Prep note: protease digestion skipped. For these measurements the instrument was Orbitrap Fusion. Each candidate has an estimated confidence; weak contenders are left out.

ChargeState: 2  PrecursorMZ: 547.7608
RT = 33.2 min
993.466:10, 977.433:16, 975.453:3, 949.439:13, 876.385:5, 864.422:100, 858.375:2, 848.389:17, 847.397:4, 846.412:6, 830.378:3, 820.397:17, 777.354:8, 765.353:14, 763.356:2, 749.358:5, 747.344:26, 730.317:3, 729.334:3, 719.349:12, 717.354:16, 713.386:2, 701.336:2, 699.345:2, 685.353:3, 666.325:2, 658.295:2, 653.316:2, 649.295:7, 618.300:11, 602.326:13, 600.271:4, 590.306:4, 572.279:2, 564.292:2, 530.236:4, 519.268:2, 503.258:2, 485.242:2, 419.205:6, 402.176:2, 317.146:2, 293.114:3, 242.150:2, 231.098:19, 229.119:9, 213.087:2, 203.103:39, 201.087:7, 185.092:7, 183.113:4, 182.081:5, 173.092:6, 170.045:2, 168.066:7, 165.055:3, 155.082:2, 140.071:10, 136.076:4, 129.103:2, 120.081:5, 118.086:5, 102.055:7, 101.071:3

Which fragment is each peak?
  118.086 y1
  602.326 y5
  717.354 y6
  864.422 y7
  993.466 y8
  231.098 b2
  649.295 b5
  777.354 b6
  848.389 b7
  977.433 b8
  229.119 y2-18
  699.345 y6-18
  846.412 y7-18
  847.397 y7-17
  975.453 y8-18
  213.087 b2-18
  830.378 b7-18
  203.103 a2
  749.358 a6
  820.397 a7
  949.439 a8
  173.092 int. AE-28
  201.087 int. AE
  419.205 int. FDR
  101.071 imm Q
  102.055 imm E
  120.081 imm F

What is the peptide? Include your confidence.
TEFDRQAEV (prob. 0.99)

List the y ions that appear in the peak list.
y1, y5, y6, y7 and y8.